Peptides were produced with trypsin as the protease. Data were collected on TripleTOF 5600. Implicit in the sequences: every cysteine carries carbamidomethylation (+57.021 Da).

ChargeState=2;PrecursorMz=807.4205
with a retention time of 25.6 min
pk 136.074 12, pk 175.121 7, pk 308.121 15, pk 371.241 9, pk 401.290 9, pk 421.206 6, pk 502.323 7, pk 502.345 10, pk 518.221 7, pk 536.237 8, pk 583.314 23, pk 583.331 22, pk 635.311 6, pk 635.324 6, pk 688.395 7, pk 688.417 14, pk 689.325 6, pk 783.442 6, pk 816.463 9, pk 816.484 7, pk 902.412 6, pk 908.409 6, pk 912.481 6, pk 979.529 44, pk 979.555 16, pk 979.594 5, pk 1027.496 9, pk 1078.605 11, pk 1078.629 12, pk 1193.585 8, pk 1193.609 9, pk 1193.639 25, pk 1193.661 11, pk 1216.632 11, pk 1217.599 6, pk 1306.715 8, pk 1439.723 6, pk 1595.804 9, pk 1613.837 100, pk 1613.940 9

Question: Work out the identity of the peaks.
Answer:
y(1)+	175.121
y(3)+	401.290
y(4)+	502.345
y(5)+	688.417
y(6)+	816.463
y(7)+	979.529
y(8)+	1078.605
y(9)+	1193.639
y(10)+	1306.715
b(3)+	308.121
b(4)+	421.206
b(5)+	536.237
b(6)+	635.311
b(12)+	1439.723
b(5)-H2O+	518.221
b(8)-H2O+	908.409
parent+	1613.837
Imm-Y	136.074

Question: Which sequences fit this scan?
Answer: SGYLDVYQWTLIR
Assignment confidence: very strong, 99%

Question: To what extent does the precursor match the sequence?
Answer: Referenced to the computed m/z of 807.4197, the error is +0.9 ppm.

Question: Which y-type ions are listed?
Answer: y1, y3, y4, y5, y6, y7, y8, y9 and y10.

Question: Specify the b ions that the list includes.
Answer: b3, b4, b5, b6 and b12.